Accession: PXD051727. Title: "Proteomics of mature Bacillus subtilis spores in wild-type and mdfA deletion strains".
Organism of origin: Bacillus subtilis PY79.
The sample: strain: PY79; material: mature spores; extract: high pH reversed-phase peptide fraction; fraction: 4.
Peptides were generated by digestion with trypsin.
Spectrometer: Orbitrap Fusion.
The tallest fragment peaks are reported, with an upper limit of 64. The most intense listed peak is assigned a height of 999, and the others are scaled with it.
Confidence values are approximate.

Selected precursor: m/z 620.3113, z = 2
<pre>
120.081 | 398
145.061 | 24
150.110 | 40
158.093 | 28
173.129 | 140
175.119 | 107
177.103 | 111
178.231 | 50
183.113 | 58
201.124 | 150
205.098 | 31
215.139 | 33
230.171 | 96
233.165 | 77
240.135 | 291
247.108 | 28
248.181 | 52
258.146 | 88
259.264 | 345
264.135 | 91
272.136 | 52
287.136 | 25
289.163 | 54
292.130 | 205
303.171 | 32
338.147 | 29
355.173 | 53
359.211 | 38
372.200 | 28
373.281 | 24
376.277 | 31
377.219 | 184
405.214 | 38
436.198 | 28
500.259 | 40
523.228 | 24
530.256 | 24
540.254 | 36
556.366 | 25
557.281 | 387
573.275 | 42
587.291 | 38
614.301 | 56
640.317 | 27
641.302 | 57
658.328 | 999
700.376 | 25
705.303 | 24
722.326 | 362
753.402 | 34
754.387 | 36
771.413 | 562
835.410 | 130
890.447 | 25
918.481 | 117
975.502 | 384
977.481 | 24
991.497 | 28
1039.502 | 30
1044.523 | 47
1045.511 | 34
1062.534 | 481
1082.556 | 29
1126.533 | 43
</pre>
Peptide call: ISGFITGQM[Oxidation]NR
Probability: 99%
Modifications: oxidation on M9
Elemental formula: C52H86N16O17S
Precursor error: +0.2 ppm
Matched intensity: 75%
Precursor neutral mass: 1238.608 Da
Order taken from the database: T6-Q8
Peak labels:
<pre>
120.081 | 398 imm(F)
145.061 | 24 ?
150.110 | 40 ?
158.093 | 28 y1-NH3
173.129 | 140 a2
175.119 | 107 y1
177.103 | 111 ?
178.231 | 50 ?
183.113 | 58 b2-H2O
201.124 | 150 b2
205.098 | 31 ?
215.139 | 33 ?
230.171 | 96 ?
233.165 | 77 ?
240.135 | 291 b3-H2O
247.108 | 28 ?
248.181 | 52 ?
258.146 | 88 b3
259.264 | 345 ?
264.135 | 91 ?
272.136 | 52 y2-NH3
287.136 | 25 int(TGQ)
289.163 | 54 y2
292.130 | 205 int(SGF)
303.171 | 32 ?
338.147 | 29 ?
355.173 | 53 ?
359.211 | 38 ?
372.200 | 28 y3-CH4SO
373.281 | 24 ?
376.277 | 31 ?
377.219 | 184 a4
405.214 | 38 b4
436.198 | 28 y3
500.259 | 40 y4-CH4SO
523.228 | 24 ?
530.256 | 24 ?
540.254 | 36 ?
556.366 | 25 ?
557.281 | 387 y5-CH4SO
573.275 | 42 ?
587.291 | 38 ?
614.301 | 56 ?
640.317 | 27 ?
641.302 | 57 ?
658.328 | 999 y6-CH4SO
700.376 | 25 ?
705.303 | 24 y6-NH3
722.326 | 362 y6
753.402 | 34 ?
754.387 | 36 ?
771.413 | 562 y7-CH4SO
835.410 | 130 y7
890.447 | 25 ?
918.481 | 117 y8-CH4SO
975.502 | 384 y9-CH4SO
977.481 | 24 ?
991.497 | 28 ?
1039.502 | 30 y9
1044.523 | 47 ?
1045.511 | 34 ?
1062.534 | 481 y10-CH4SO
1082.556 | 29 ?
1126.533 | 43 y10
</pre>